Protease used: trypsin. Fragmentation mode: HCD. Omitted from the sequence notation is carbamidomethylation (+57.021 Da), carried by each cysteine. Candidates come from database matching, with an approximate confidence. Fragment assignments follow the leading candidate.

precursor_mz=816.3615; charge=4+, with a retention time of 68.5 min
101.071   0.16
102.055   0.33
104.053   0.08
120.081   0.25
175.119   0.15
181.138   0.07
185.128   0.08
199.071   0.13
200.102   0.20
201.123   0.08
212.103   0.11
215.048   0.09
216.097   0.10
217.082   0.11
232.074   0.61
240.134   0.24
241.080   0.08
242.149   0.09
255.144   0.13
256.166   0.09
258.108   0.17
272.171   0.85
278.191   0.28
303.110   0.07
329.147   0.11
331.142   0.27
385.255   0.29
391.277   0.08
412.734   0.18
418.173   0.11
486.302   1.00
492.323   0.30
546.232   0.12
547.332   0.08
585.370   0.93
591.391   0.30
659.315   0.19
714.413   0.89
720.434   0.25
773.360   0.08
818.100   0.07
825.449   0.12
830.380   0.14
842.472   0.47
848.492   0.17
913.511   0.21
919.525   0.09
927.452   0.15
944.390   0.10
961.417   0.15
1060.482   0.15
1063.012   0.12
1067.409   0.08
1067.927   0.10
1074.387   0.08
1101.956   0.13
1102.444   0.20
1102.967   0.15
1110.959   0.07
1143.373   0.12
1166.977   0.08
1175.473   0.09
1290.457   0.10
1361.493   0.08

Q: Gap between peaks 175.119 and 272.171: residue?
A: The separation is 97.052, consistent with proline (P) at residue mass 97.053.

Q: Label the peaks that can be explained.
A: 486.302 [y4]; 585.370 [y5]; 714.413 [y6]; 272.171 [y2]; 232.074 [b2]; 842.472 [y7]; 102.055 [imm E]; 385.255 [y3]; 331.142 [b3]; 120.081 [imm F]; 913.511 [y8]; 200.102 [int AQ]; 659.315 [b6]; 412.734 [y7-H2O²⁺]; 258.108 [int QE]; 101.071 [imm Q]; 175.119 [y1]; 1060.482 [b10]; 961.417 [b9]; 830.380 [b8]; 255.144 [y2-NH3]; 199.071 [int SE-H2O]; 546.232 [b5]; 825.449 [y7-NH3]; 329.147 [int EAQ]; 418.173 [b4]; 217.082 [int SE]; 944.390 [b9-NH3]; 216.097 [int SQ]; 1175.473 [b21²⁺]; 242.149 [int QL]; 201.123 [int VT]; 773.360 [b7]; 104.053 [imm M]; 303.110 [int NGM]

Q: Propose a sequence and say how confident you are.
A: {"ACVSQLNGMVFCPHCGEDASEAQEVTIPR": "99%"}

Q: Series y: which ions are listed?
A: y1, y2, y3, y4, y5, y6, y7 and y8.

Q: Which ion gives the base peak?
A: It is y4 at m/z 486.302: the last 4 residues (TIPR), charge 1+.

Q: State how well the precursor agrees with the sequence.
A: The theoretical value, m/z 816.3651, yields a relative error of -4.4 ppm.